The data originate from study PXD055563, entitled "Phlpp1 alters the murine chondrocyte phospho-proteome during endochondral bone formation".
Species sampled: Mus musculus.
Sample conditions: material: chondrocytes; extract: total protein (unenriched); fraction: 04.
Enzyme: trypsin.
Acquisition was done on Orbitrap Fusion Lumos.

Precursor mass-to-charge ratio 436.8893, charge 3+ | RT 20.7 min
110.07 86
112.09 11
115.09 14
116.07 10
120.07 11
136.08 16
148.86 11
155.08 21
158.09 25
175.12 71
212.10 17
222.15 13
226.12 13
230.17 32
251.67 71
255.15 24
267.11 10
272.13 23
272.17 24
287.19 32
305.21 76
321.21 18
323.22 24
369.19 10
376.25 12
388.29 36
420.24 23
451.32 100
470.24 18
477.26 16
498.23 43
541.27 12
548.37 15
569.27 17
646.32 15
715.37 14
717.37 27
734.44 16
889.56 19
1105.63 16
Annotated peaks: {"451.32": "y1", "305.21": "whole tag", "498.23": "b4", "272.13": "b2", "470.24": "a4", "569.27": "b5", "541.27": "a5", "112.09": "R-NH3 immonium", "369.19": "b3"}
Leading candidate: RDPEAC[Carbamidomethyl]EK[TMTpro], probability 99%
Calculated monoisotopic mass: 1307.6464 Da
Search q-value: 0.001
From protein: Transducin beta-like protein 3 (Tbl3, Q8C4J7)
Protein's organism: Mus musculus
Measured neutral mass: 1307.646 Da
Order not shown by the fragments: R1-D2, C6-E7